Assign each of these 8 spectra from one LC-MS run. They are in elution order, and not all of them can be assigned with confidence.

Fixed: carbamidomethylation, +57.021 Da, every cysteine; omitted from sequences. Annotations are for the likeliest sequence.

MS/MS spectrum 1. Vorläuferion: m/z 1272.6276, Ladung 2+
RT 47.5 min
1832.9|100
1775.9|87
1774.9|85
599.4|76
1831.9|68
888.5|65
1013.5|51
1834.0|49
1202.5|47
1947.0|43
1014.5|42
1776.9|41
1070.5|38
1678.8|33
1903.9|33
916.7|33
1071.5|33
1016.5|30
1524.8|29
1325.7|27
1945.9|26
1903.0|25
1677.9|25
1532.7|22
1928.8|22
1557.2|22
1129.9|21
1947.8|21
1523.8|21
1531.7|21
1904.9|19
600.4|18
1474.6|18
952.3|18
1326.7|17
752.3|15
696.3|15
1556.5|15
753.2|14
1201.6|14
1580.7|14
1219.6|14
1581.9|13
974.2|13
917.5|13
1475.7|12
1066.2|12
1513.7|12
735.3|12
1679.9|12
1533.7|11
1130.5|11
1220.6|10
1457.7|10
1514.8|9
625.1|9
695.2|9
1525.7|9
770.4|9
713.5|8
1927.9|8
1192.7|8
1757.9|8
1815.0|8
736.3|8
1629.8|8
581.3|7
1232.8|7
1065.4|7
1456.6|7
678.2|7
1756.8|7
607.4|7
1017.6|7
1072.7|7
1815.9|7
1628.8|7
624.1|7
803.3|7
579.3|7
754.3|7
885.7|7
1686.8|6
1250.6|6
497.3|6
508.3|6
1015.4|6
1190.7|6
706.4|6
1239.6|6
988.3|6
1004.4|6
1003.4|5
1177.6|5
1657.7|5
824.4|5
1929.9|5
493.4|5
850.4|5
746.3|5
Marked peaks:
599.4: y7
746.3: y8 +F
803.3: y9 +G
1013.5: y11 +PP[Oxidation]
1070.5: y12 +G
1325.7: y15 +GPT
1523.8: y17 +PT
1580.7: y18 +G
1677.9: y19 +P
1774.9: y20 +P
1831.9: y21 +G
1903.0: y22 +A
952.3: y22(2+)
1016.5: y24(2+) +GA
1129.9: y27(2+) +GAV
713.5: b9
770.4: b10 +G
1219.6: b15
1474.6: b18 +GPT
1531.7: b19 +G
1628.8: b20 +P
1945.9: b23 +P[Oxidation]GF
581.3: y7-H2O
1250.6: y14-H2O
1756.8: y20-H2O
1815.0: y21-NH3
497.3: b6-NH3
625.1: b8-NH3
695.2: b9-H2O
696.3: b9-NH3
752.3: b10-H2O
850.4: b11-NH3
1003.4: b13-H2O
1004.4: b13-NH3
1201.6: b15-H2O
1456.6: b18-H2O
1457.7: b18-NH3
1513.7: b19-H2O
1927.9: b23-H2O
1928.8: b23-NH3
916.7: y21(2+) or y10
600.4: y7 iso1
1014.5: y11 iso1
1071.5: y12 iso1
1220.6: b15 iso1
1326.7: y15 iso1
1475.7: b18 iso1
1514.8: b19-H2O iso1
1532.7: b19 iso1
1581.9: y18 iso1
1629.8: b20 iso1
1775.9: y20 iso1
1815.9: y21-NH3 iso1
1903.9: y22 iso1
1929.9: b23-NH3 iso1
Best match: GNDGAVGAAGPPGPTGPTGPP[Oxidation]GFPGAVGAK, 85%

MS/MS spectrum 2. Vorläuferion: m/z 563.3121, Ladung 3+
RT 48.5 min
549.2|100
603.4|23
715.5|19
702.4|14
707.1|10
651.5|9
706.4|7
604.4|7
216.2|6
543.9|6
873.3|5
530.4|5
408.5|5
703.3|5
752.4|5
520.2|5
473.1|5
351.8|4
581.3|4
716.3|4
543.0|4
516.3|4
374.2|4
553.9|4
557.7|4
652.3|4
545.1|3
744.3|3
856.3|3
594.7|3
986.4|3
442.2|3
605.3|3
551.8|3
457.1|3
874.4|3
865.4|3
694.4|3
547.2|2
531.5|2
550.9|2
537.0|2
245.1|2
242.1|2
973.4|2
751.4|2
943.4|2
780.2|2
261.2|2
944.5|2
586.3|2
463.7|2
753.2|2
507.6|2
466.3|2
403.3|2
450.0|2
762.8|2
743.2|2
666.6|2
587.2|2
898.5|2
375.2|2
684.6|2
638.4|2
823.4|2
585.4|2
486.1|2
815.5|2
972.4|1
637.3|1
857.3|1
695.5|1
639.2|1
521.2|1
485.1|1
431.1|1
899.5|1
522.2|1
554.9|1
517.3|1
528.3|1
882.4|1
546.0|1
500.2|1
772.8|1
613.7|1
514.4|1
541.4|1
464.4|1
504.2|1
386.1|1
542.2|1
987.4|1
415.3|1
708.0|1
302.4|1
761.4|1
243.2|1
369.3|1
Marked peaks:
516.3: y4
603.4: y5 +S
702.4: y6 +V
408.5: y7(2+) +L
473.1: y8(2+) +E
530.4: y9(2+) +D
594.7: y10(2+) +E
651.5: y11(2+) +L
715.5: y12(2+) +Q
744.3: b6
873.3: b7 +E
986.4: b8 +L
707.1: b12(2+) or y12-NH3(2+)
517.3: y4 iso1
604.4: y5 iso1
703.3: y6 iso1
874.4: b7 iso1
987.4: b8 iso1
Best match: [Carbamyl]-SKQLEDELVSLQKK, 85%

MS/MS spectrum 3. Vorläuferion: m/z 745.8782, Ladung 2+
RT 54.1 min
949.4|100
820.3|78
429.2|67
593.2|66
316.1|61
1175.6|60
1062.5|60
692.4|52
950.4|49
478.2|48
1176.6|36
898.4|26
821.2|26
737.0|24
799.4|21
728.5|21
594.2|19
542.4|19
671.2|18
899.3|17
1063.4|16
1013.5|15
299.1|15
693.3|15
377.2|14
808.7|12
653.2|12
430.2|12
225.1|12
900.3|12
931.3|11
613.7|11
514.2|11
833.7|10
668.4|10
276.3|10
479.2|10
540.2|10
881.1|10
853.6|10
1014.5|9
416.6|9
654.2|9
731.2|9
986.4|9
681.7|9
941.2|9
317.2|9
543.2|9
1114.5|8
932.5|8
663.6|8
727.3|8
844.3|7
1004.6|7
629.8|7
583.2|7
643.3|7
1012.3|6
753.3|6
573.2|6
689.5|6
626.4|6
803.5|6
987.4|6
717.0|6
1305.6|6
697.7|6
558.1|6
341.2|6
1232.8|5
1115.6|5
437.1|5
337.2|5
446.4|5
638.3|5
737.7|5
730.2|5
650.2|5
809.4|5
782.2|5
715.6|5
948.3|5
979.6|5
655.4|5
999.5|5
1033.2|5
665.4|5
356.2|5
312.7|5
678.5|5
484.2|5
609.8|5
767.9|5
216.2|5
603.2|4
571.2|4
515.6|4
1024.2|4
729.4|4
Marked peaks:
276.3: y2 +TR
377.2: y3 +T
478.2: y4 +T
593.2: y5 +D
692.4: y6 +V
820.3: y7 +Q
949.4: y8 +Q[Deamidated]
1062.5: y9 +L
1175.6: y10 +L
316.1: b2 +WE
429.2: b3 +L
542.4: b4 +L
671.2: b5 +Q[Deamidated]
799.4: b6 +Q
898.4: b7 +V
1013.5: b8 +D
1114.5: b9 +T
643.3: a5
737.0: p-H2O(2+)
430.2: b3 iso1
479.2: y4 iso1
543.2: b4 iso1
594.2: y5 iso1
693.3: y6 iso1
821.2: y7 iso1
899.3: b7 iso1
950.4: y8 iso1
1014.5: b8 iso1
1063.4: y9 iso1
1115.6: b9 iso1
1176.6: y10 iso1
Best match: WELLQ[Deamidated]QVDTTTR, 98%

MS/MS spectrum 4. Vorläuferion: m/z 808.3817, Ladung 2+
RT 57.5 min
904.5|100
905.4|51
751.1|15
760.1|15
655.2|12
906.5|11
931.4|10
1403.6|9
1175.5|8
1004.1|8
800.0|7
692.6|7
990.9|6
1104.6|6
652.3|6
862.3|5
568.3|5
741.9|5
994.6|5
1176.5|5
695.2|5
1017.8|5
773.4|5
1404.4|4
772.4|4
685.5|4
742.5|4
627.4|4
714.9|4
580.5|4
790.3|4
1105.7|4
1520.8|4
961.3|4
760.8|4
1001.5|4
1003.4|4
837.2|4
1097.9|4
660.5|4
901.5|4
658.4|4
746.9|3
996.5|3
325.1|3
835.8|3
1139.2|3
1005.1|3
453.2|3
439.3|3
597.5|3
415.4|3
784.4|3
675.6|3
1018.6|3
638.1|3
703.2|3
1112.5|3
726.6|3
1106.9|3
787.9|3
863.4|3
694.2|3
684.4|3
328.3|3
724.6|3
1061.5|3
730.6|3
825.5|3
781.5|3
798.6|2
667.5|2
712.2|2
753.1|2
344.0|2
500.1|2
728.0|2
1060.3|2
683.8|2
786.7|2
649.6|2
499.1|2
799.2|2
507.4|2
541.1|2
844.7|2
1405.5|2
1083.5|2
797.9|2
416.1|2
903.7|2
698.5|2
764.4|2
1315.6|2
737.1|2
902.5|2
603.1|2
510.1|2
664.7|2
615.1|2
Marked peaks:
453.2: y3 +NWK[Label:13C(6)]
568.3: y4 +D
655.2: y5 +S
931.4: y7 +EF
1175.5: y9 +DE
1403.6: y11 +DL
328.3: b3 +VID
685.5: b6 +LDE
784.4: y6-H2O
1176.5: y9 iso1
1404.4: y11 iso1
Best match: VIDLDEEFSDNWK[Label:13C(6)], 70%

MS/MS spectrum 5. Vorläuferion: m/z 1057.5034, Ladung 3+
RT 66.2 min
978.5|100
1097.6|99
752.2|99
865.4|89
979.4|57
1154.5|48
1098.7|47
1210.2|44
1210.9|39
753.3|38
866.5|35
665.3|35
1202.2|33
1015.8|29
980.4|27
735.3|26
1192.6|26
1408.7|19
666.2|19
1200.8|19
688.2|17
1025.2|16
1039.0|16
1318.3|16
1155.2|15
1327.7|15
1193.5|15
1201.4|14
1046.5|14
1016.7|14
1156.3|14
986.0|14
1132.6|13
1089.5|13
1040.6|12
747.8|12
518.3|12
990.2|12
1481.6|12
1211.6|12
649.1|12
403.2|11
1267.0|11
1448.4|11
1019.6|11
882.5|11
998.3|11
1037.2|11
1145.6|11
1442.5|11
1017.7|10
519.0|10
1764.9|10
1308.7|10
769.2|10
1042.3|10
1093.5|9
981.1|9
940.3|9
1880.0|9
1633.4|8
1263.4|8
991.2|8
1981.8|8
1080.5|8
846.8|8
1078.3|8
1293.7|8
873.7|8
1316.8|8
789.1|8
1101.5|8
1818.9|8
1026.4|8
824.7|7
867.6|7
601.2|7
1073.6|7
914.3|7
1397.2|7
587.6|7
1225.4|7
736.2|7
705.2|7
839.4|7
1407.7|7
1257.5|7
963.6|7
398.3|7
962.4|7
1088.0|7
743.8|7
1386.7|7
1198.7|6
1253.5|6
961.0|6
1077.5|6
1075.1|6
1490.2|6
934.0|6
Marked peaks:
403.2: y3 +NNR
518.3: y4 +D
665.3: y5 +M[Oxidation]
752.2: y6 +S
865.4: y7 +L
978.5: y8 +I
1077.5: y9 +V
1192.6: y10 +N[Deamidated]
1293.7: y11 +T
1408.7: y12 +D
1101.5: y19(2+)
1316.8: y23(2+)
990.2: b17(2+)
1210.2: b21(2+)
1253.5: b22(2+) +S
735.3: y6-NH3
1080.5: b9-NH3
1088.0: b19-H2O(2+)
1318.3: b23-H2O(2+)
981.1: y17(2+) or b17-H2O(2+)
666.2: y5 iso1
736.2: y6-NH3 iso1
753.3: y6 iso1
979.4: y8 iso1
1193.5: y10 iso1
Best match: YLFDTELSQIQTHVSDTN[Deamidated]VILSM[Oxidation]DNNR, 85%

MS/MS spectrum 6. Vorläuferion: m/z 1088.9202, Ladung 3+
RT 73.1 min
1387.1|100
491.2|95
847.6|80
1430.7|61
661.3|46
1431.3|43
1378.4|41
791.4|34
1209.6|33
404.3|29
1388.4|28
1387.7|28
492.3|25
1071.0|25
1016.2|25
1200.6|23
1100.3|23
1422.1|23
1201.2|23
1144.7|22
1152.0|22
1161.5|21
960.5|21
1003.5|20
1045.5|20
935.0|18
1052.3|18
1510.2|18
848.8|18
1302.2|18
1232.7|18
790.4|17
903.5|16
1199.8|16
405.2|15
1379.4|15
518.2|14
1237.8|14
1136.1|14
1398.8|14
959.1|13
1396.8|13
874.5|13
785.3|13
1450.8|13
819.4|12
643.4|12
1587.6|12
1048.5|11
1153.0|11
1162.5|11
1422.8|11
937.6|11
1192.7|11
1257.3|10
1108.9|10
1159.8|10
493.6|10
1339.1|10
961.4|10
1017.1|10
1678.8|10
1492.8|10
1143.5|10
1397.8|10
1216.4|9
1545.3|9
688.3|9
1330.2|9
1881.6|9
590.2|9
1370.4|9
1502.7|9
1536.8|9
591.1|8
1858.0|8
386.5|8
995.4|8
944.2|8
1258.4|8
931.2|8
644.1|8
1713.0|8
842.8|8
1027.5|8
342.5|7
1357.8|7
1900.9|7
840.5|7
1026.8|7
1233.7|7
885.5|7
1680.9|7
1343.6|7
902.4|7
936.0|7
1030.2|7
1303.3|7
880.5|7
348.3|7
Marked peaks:
404.3: y4
491.2: y5 +S
590.2: y6 +V
661.3: y7 +A
847.6: y9 +GE
960.5: y10 +I
1161.5: y12 +NS
1232.7: y13 +A
1678.8: y17
1192.7: y23(2+)
880.5: b8
995.4: b9 +D
842.8: b15(2+)
935.0: b17(2+) +AL
1052.3: b19(2+) +YA
1209.6: b22(2+) +NSI
1237.8: b23(2+) +G
1302.2: b24(2+) +E
1387.1: b26(2+) +AV
1430.7: b27(2+) +S
1510.2: b29(2+) +GT
1545.3: b30(2+) +A
643.4: y7-H2O
931.2: y19-H2O(2+)
1100.3: b20-H2O(2+)
1378.4: b26-H2O(2+)
1357.8: a12
790.4: y8 or y16(2+)
1143.5: y12-H2O or b21-H2O(2+)
492.3: y5 iso1
961.4: y10 iso1
1162.5: y12 iso1
1233.7: y13 iso1
Best match: LQ[Deamidated]GLRPLTDYQVTVVALYANSIGEAVSGTAR as its M+1 isotope, 65%; or LQGLRPLTDYQVTVVALYAN[Deamidated]SIGEAVSGTAR as its M+1 isotope, 20%

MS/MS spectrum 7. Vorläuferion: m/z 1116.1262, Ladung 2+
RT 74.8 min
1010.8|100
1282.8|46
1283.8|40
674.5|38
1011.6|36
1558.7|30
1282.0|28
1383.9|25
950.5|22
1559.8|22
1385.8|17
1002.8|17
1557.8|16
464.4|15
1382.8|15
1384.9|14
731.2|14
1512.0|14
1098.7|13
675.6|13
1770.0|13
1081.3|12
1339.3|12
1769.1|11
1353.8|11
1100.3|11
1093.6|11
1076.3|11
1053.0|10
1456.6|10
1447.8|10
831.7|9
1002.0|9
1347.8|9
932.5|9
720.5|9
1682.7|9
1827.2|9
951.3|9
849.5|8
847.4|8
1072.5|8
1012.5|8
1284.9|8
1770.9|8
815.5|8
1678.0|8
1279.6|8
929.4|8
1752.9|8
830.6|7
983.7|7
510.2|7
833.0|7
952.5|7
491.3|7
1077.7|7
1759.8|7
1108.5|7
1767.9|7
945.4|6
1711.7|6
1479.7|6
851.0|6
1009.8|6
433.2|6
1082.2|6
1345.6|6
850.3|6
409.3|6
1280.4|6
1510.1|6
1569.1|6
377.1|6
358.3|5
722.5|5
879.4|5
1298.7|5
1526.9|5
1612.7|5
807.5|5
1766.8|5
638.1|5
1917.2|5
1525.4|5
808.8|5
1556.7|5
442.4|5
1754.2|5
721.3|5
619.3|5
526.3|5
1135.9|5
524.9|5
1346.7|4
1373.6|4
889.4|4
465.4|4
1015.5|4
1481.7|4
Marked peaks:
464.4: y4
674.5: y6 +PL
1382.8: y12
849.5: b7
950.5: b8 +T
1557.8: b13
1767.9: b15 +PL
932.5: b8-H2O
1279.6: b11-H2O
465.4: y4 iso1
675.6: y6 iso1
951.3: b8 iso1
1280.4: b11-H2O iso1
Best match: VIPYFTQTPYSFLPLPTIK[Label:13C(6)], 70%

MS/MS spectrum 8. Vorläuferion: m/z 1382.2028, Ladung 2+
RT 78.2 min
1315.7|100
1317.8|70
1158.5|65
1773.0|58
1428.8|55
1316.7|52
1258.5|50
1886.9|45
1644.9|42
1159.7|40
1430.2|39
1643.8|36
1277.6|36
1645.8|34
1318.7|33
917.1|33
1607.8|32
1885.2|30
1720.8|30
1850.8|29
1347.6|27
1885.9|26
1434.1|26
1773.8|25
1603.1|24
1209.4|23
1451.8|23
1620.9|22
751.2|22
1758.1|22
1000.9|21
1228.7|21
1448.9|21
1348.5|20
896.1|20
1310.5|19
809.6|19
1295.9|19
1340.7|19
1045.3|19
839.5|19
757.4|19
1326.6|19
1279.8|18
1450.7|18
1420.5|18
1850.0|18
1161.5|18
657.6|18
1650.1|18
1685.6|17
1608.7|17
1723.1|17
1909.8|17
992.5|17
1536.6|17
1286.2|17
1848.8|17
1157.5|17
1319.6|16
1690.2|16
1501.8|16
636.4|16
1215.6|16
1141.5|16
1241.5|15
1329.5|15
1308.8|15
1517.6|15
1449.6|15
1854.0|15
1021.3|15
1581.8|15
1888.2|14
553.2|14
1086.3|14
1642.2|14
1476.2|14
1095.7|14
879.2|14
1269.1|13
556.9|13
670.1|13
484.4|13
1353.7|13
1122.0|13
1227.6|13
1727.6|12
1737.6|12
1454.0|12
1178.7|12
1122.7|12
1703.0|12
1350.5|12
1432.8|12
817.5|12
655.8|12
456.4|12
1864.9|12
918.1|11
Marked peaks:
657.6: y5
1157.5: y9
1228.7: y10 +A
1315.7: y11 +S
1428.8: y12 +I
1643.8: y14 +SQ
1885.2: y16 +IQ
751.2: b6
879.2: b7 +Q
992.5: b8 +I
1448.9: b12
1848.8: b16
1317.8: b11-H2O
1517.6: b13-H2O
636.4: a5
1316.7: y11 iso1
1318.7: b11-H2O iso1
1644.9: y14 iso1
1850.0: b16 iso1
Best match: YCVQLSQIQSQISALEEQ[Deamidated]LQQIR, 40%; or YCVQLSQIQSQISALEEQLQ[Deamidated]QIR, 5%; or YCVQLSQIQSQISALEEQLQQ[Deamidated]IR, 5%
The fragments leave the site open.

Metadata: Origin (species): Mus musculus. Proteins were subjected to digestion with trypsin. Dissociation method: CID. Low-resolution MS/MS; allow 0.5 m/z on fragment masses.